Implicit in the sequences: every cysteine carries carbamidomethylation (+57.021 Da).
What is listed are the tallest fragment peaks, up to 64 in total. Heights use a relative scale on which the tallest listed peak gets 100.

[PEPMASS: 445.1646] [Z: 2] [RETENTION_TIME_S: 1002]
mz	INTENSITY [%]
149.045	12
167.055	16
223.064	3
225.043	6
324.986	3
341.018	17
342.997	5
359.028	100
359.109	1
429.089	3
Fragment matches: no ion series assigned
Best candidate: SDM(ox)SM(ox)MR
Confidence: 25%
Close rivals: SDM(ox)SMM(ox)R (confidence 20%); SDMSM(ox)M(ox)R (confidence 15%)
Precursor neutral mass: 888.315 Da

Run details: The sample is from Saccharomyces cerevisiae. Experimental condition: material: isolated mitochondria; extract: digitonin-solubilised protein complexes, blue native gel slice; fraction: gel slice 113. Proteolysis: trypsin. These spectra were measured on Orbitrap Exploris 480.